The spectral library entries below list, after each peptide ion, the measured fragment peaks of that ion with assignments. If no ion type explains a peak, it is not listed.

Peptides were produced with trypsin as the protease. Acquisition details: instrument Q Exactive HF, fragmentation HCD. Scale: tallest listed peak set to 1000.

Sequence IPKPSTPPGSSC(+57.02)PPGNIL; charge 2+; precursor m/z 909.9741
610.358 = 1000 [y6], 366.178 = 374 [internal PPGN]
226.156 = 317 [internal PK], 1209.598 = 296 [b12]
479.263 = 243 [internal PPGNI], 624.375 = 208 [b6]
787.887 = 155 [b16++], 1195.582 = 137 [y12]
513.305 = 137 [y5], 511.289 = 135 [internal PKPST]
269.125 = 106 [internal PGN], 339.240 = 106 [b3]
593.332 = 98 [y6-NH3], 606.366 = 91 [b6-H2O]
586.230 = 82 [internal PPGSSC(+57.02)], 200.140 = 76 [internal NI-CO]
1191.584 = 75 [b12-H2O], 844.429 = 70 [b17++]
252.135 = 68 [internal PPG], 382.210 = 63 [internal PGNI]
183.150 = 63 [a2], 1049.570 = 57 [b11]
211.145 = 54 [b2], 779.379 = 52 [b16-NH3++]
245.187 = 50 [y2], 1181.598 = 50 [a12]
228.135 = 48 [internal NI], 268.130 = 44 [internal PST-H2O]
339.168 = 43 [internal PPGS], 778.880 = 41 [b16-H2O++]
1177.563 = 40 [y12-H2O], 962.540 = 33 [b10]
1098.529 = 32 [y11], 286.140 = 30 [internal PST]
1031.564 = 29 [b11-H2O], 1306.644 = 29 [b13]
653.831 = 28 [b13++], 644.822 = 25 [b13-H2O++]
496.282 = 25 [y5-NH3], 167.082 = 24 [internal PS-H2O]
721.425 = 24 [b7], 426.198 = 24 [internal PPGSS]
1574.769 = 23 [b16], 730.863 = 23 [b15++]
321.229 = 22 [b3-H2O], 835.418 = 22 [b17-H2O++]
185.092 = 21 [internal PS], 195.113 = 21 [internal PP]
414.236 = 19 [internal KPST]
P(correct): 99%